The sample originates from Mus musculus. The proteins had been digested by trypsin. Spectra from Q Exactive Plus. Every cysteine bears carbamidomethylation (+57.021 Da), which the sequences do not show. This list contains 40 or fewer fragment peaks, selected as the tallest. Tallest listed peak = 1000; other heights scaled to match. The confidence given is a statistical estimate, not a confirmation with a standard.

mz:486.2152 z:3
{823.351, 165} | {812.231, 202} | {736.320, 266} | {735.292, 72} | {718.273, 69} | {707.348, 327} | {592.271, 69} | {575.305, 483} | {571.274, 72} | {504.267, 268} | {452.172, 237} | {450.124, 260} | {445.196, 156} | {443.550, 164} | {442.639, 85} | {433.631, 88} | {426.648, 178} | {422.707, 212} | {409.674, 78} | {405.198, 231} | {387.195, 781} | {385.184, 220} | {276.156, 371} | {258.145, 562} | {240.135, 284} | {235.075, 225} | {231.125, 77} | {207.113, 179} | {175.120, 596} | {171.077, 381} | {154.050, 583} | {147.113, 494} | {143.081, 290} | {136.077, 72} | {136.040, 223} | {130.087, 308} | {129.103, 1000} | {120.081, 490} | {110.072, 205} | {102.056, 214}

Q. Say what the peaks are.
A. {"147.113": "y1 +K", "276.156": "y2 +E", "405.198": "y3 +E", "504.267": "y4 +V", "575.305": "y5 +A", "235.075": "b2 +SM(+15.99)", "129.103": "y1-H2O", "130.087": "y1-NH3", "258.145": "y2-H2O", "171.077": "b2-CH4SO", "718.273": "b6-NH3", "102.056": "imm(E)"}

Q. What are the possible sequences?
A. SM(+15.99)EKENM(+15.99)AVEEK 99%